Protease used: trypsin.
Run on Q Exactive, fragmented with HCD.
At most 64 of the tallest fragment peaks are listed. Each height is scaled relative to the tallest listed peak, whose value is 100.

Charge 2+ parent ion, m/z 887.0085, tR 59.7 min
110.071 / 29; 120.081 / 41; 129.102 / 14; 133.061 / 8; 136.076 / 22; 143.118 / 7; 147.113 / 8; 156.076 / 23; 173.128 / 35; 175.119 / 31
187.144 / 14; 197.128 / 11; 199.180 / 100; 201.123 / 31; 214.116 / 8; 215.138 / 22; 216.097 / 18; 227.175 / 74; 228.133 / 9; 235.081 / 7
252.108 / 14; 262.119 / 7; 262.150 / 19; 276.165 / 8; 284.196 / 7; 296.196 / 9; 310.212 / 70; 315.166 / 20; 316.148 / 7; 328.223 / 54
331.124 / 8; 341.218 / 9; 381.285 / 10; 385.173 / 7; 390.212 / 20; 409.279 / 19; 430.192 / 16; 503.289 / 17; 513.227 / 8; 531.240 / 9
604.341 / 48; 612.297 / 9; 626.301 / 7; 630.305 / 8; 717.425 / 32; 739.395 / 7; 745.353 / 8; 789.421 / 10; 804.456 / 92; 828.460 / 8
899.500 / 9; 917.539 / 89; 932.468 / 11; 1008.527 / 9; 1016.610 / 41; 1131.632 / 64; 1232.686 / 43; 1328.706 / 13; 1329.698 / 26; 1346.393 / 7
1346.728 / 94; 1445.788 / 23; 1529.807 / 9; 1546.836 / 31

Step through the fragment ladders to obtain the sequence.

The precursor is at m/z 887.0085, its charge is 2+, and its neutral mass is 1772.002 Da.

y series from the C-terminal end, starting value H2O + H+ (19.018):
y1 175.119: +156.101 = R
y2 276.165: +101.046 = T
y3 390.212: +114.047 = N
y4 503.289: +113.077 = L/I
y5 604.341: +101.052 = T
y6 717.425: +113.084 = L/I
y7 804.456: +87.031 = S
y8 917.539: +113.083 = L/I
y9 1016.610: +99.071 = V
y10 1131.632: +115.022 = D
y11 1232.686: +101.054 = T
y12 1346.728: +114.042 = N
y13 1445.788: +99.060 = V
y14 1546.836: +101.048 = T
Subtract the last y ion from the whole peptide (MH+): 226.17 = perhaps L/I + L/I

Beginning at a proton (1.007), read the b ions from the N-terminus:
b2 227.175: +226.168 = perhaps L/I + L/I
b3 328.223: +101.048 = T

Together the steps give [226.168 Da]TVNTDVLSLTLNTR, with each open stretch written as its mass. Any L could be I.

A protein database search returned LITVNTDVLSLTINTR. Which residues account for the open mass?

226.168 Da is LI, whose residues add up to 226.168.
Calculated mass 1772.004 Da; observed 1772.002 Da.

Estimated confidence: very high, 99%
Fragment assignments: 173.128 internal TV-CO, 175.119 y1, 187.144 internal IT-CO, 197.128 internal IT-H2O, 199.180 a2, 201.123 internal TV, 214.116 internal VN, 215.138 internal IT, 216.097 internal NT, 227.175 b2, 228.133 internal IN, 276.165 y2, 310.212 b3-H2O, 315.166 internal TVN, 316.148 internal TDV, 328.223 b3, 331.124 internal NTD, 390.212 y3, 409.279 b4-H2O, 430.192 internal VNTD, 503.289 y4, 604.341 y5, 717.425 y6, 739.395 b7-H2O, 804.456 y7, 917.539 y8, 1016.610 y9, 1131.632 y10, 1232.686 y11, 1328.706 y12-H2O, 1329.698 y12-NH3, 1346.728 y12, 1445.788 y13, 1529.807 y14-NH3, 1546.836 y14